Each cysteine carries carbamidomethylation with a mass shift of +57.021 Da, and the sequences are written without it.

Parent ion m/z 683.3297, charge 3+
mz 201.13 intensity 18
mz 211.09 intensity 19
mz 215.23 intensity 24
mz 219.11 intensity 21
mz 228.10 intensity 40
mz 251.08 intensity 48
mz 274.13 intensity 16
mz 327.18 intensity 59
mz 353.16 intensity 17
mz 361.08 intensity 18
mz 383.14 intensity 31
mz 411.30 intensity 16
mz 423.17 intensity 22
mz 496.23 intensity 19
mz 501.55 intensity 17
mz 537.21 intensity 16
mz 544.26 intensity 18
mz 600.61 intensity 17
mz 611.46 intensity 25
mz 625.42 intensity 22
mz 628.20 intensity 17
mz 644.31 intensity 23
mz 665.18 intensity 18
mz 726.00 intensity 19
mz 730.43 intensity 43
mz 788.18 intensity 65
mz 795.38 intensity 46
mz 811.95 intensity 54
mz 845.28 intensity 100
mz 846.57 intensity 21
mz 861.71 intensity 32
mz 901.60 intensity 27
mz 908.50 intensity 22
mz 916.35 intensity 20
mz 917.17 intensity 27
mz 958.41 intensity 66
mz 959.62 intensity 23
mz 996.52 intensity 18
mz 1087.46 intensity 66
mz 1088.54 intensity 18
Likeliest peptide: VVQVGDYSLELCGGCHVR
Probability: 98%
Precursor mass error: +2.8 ppm; Share of listed intensity explained: 50%; Bond coverage: 11 of 17; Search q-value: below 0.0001; From protein: Alanine--tRNA ligase (alaS, O34526); Position in protein: 657-674; Taxon: Bacillus subtilis; Observed mass: 2046.967 Da
Labelled peaks:
ion	m/z
y2	274.13
y3	411.30
y5	628.20
y7	845.28
y7(2+)	423.17
y8	958.41
y9	1087.46
y9(2+)	544.26
y10(2+)	600.61
y11(2+)	644.31
y12(2+)	726.00
y14(2+)	811.95
y15(2+)	861.71
b3	327.18
y16-H2O(2+)	916.35
b14-H2O(2+)	730.43
y9+i	1088.54

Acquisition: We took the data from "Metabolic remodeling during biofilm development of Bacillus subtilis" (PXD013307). Sample origin: Bacillus subtilis subsp. subtilis NCIB 3610 = ATCC 6051 = DSM 10. Recorded for this sample: strain: NCIB 3610; material: pellicle biofilm cells; time: 28 h. Protease for the digest: trypsin. Method used for fragmentation: HCD. MS2 resolution: low (0.5 m/z tolerance).